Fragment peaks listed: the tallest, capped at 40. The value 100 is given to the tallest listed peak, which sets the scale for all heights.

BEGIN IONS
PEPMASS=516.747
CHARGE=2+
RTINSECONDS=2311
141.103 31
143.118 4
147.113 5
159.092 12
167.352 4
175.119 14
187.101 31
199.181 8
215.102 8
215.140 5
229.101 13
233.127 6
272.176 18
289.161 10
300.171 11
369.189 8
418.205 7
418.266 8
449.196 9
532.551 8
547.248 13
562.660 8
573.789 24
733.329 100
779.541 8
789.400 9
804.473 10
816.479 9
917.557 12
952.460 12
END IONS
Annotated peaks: 159.09 = imm W | 175.12 = y1 | 272.18 = a2 | 289.16 = y2 | 300.17 = b2 | 418.21 = y3 | 547.25 = y4 | 733.33 = y5
Call: LWWEENR, 99%
Modifications: none | Calculated mass: 1031.4825 Da | Residues whose order the peaks leave open: L1-W2

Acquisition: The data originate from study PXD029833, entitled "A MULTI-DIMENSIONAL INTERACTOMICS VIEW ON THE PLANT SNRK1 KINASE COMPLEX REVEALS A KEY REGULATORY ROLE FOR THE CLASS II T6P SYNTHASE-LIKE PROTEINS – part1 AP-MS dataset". Sample: Arabidopsis thaliana. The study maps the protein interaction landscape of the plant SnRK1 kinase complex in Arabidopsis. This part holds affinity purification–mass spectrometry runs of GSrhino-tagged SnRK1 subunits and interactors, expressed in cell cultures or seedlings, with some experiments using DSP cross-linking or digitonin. The protein sample was treated with trypsin for digestion.